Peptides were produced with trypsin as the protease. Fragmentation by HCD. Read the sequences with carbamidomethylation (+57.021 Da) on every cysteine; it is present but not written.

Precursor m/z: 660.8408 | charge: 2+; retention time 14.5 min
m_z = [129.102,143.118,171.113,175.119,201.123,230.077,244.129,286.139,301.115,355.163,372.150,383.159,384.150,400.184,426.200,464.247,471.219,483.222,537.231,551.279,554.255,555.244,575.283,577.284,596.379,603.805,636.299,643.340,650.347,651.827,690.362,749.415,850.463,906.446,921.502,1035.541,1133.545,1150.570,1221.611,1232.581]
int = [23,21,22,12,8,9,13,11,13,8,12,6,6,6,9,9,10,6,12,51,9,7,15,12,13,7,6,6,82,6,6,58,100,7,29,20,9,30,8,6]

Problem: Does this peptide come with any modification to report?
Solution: No.

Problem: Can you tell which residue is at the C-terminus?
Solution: R = arginine.

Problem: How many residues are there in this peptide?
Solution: A total of 13 residues.

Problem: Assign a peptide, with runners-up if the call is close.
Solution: VADNATVVSTSTR
Confidence: 99%

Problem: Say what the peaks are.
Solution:
ion	m/z
y1	175.119
y4	464.247
y5	551.279
y6	650.347
y7	749.415
y8	850.463
y9	921.502
y10	1035.541
y11	1150.570
y12	1221.611
b2	171.113
b3	286.139
b4	400.184
b5	471.219
y11-NH3	1133.545
b4-NH3	383.159
b6-H2O	554.255
b6-NH3	555.244
a2	143.118
int TV	201.123
int DN	230.077
int ADN	301.115
int ADNA	372.150

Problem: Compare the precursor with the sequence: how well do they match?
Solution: Theoretical m/z = 660.8413, thus error = -0.8 ppm.

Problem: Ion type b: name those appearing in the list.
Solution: b2, b3, b4 and b5.